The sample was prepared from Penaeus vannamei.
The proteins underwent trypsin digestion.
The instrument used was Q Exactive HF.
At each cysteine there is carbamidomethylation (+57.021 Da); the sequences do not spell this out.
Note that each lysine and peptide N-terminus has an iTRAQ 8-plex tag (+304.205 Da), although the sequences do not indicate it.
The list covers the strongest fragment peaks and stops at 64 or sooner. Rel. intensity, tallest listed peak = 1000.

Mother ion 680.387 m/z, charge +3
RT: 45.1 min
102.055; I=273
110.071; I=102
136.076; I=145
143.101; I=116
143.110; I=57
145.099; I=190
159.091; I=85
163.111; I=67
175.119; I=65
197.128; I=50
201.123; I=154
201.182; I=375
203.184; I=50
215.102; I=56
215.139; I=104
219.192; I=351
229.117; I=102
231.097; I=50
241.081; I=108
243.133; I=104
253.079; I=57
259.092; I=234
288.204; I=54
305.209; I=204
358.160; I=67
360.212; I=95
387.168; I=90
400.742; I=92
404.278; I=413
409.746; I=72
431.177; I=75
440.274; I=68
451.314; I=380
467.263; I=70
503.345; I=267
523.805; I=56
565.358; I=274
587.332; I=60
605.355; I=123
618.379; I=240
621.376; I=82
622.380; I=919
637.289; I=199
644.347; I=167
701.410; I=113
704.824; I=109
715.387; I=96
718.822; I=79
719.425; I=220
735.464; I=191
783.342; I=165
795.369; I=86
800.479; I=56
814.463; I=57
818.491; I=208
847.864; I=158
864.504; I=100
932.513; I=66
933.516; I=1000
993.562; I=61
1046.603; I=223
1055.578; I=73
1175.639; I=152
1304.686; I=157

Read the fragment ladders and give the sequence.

Precursor (3+) at m/z 680.387: neutral mass 2038.139 Da.

y ladder (C-terminus first), start = water + proton (19.018):
y1 451.314: +432.296 = K(+304.21)
y2 565.358: +114.044 = N
y3 622.380: +57.022 = G
y4 735.464: +113.084 = L/I
y5 864.504: +129.040 = E
y6 993.562: +129.058 = E
Delta mass, final y ion to intact peptide (MH+): 1045.58 = an unassigned stretch

b ions, from the N-terminus, starting at a proton (1.007):
b1 404.278: +403.271 = V with the terminal +304.21
b2 503.345: +99.067 = V
b3 618.379: +115.034 = D
b4 719.425: +101.046 = T
b5 818.491: +99.066 = V
b6 933.516: +115.025 = D
b7 1046.603: +113.087 = L/I
b8 1175.639: +129.036 = E
b9 1304.686: +129.047 = E

Result: VVDTVDIEELGNK, 2038.141 Da (calculated). The masses do not tell L from I, so that choice is not read from the ladders.

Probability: 99%
Marked peaks:
imm. E	102.055
int TV	201.123
int VD	215.102
int IE-CO	215.139
int DI	229.117
int EE-CO	231.097
int EE-H2O	241.081
int IE	243.133
int EE	259.092
int DIE	358.160
b1	404.278
int DTVD	431.177
y1	451.314
b2	503.345
y2	565.358
y3-NH3	605.355
b3	618.379
y3	622.380
b4-H2O	701.410
b4	719.425
y4	735.464
b5-H2O	800.479
b5	818.491
y5	864.504
b6	933.516
y6	993.562
b7	1046.603
b8	1175.639
b9	1304.686